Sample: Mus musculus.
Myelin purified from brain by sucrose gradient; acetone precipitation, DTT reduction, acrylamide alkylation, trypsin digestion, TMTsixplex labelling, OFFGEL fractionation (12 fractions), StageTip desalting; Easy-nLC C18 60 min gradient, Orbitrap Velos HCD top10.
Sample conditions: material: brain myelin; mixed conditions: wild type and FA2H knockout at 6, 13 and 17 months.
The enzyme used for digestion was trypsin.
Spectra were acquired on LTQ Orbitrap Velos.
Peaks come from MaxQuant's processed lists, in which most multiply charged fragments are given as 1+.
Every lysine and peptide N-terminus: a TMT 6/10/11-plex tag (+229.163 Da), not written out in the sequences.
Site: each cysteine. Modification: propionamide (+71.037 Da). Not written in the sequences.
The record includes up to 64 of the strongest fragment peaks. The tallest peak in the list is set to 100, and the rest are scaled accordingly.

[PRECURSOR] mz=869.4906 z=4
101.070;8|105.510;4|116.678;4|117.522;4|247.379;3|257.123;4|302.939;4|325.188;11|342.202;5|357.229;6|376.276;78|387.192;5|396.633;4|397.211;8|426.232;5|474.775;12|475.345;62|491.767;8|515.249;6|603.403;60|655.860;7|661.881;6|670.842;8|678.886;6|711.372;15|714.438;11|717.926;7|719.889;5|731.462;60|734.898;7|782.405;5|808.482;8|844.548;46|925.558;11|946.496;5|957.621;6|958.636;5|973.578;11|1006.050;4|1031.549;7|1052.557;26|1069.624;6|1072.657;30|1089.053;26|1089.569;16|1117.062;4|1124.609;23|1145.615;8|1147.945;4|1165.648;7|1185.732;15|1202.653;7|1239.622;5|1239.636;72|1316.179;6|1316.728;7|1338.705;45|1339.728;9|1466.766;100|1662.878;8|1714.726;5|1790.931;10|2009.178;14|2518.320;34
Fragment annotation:
101.070,imm. Q
257.123,internal-QQ
325.188,internal-VQP
342.202,internal-LDL
376.276,y(1)
426.232,internal-PVQT
475.345,y(2)
491.767,b(7)++
603.403,y(3)
714.438,y(4)-NH3
731.462,y(4)
782.405,b(13)++
808.482,b(6)
844.548,y(5)
946.496,b(16)++
957.621,y(6)
1031.549,b(18)++
1072.657,y(7)
1089.053,b(19)++
1124.609,b(9)
1145.615,b(20)++
1185.732,y(8)
1239.636,b(10)
1338.705,b(11)
1466.766,b(12)
1662.878,b(14)
1790.931,b(15)
2009.178,y(16)
2518.320,b(22)
Peptide: AHVTLGCAADVQPVQTGLDLLDILQQVK
Assignment confidence: confident
Modifications: only the fixed ones
Chemical formula: C148[13C]8H262N38[15N]2O46S
Calculated mass: 3473.9322 Da
Precursor mass error: +0.3 ppm
Matched intensity: 75%
Protein: 2',3'-cyclic-nucleotide 3'-phosphodiesterase (Cnp, P16330)
Observed mass: 3473.933 Da
Residues whose order the peaks leave open: A1-G6, G17-L18